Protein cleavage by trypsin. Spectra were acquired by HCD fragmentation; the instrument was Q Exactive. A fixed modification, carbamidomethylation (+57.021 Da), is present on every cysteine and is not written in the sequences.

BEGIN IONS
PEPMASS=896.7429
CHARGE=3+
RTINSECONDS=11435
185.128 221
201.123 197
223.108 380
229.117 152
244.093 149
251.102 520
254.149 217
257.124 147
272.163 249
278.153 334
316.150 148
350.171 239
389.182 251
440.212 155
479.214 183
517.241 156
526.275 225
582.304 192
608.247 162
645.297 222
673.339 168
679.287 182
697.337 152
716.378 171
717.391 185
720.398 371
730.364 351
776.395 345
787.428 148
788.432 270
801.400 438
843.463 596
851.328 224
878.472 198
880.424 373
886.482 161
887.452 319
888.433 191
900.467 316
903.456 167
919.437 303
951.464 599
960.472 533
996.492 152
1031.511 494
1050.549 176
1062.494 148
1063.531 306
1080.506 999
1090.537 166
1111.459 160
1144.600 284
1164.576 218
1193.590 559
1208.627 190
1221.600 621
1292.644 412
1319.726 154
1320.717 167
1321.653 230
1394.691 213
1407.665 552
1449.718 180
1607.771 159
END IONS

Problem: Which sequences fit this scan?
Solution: SYVEEAGDPYQQQIEACTDLIMK [0.99]

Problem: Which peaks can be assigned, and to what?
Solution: 1080.506 (y9), 951.464 (y8), 1193.590 (y10), 251.102 (b2), 223.108 (a2), 880.424 (y7), 720.398 (y6), 278.153 (y2), 919.437 (y15^2), 389.182 (int PYQ), 350.171 (b3), 1321.653 (y11), 645.297 (int PYQQQ), 479.214 (b4), 679.287 (b6), 1449.718 (y12), 608.247 (b5), 1111.459 (b10), 517.241 (int PYQQ), 244.093 (int AGD), 1062.494 (y9-18)

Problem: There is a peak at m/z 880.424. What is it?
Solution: m/z 880.424 is identified as y7, representing the last 7 residues (CTDLIMK), charge 1+.

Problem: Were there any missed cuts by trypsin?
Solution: The peptide contains none.

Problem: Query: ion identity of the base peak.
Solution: Ion: y9. m/z: 1080.506. Corresponds to the last 9 residues (EACTDLIMK), charge 1+.